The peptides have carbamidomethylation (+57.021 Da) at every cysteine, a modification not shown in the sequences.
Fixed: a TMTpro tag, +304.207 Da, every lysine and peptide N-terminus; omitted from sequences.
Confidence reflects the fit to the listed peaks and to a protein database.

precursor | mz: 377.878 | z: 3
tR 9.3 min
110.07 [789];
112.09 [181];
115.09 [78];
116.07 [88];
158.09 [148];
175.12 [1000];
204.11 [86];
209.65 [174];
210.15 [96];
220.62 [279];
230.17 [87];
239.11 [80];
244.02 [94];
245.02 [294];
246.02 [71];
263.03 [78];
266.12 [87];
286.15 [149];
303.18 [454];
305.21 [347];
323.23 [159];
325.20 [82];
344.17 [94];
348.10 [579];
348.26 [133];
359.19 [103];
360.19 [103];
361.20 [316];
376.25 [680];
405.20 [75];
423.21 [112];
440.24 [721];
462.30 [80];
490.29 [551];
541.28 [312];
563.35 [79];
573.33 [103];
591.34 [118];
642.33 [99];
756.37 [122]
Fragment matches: 175.12: y1 +R | 303.18: y2 +Q | 440.24: y3 +H | 220.62: y3²⁺ | 541.28: y4 +T | 642.33: y5 +T | 756.37: y6 +N | 376.25: b1 +A | 490.29: b2 +N | 591.34: b3 +T | 158.09: y1-NH3 | 286.15: y2-NH3 | 423.21: y3-NH3 | 573.33: b3-H2O | 348.26: a1 | 462.30: a2 | 563.35: a3 | 239.11: internal TH | 266.12: internal HQ | 110.07: immonium H | 112.09: immonium R-NH3 | 305.21: whole tag
Rank 1: ANTTHQR - 99%
Chemical formula: C40[13C]7H79N15[15N]2O15 | Calculated mass: 1130.6117 Da | Order not fixed by the main ion series: none

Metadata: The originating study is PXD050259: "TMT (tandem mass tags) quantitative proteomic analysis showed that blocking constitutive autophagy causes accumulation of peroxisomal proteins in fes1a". Derived from Arabidopsis thaliana. The digesting enzyme was trypsin. Fragmentation: HCD; instrument: Q Exactive HF.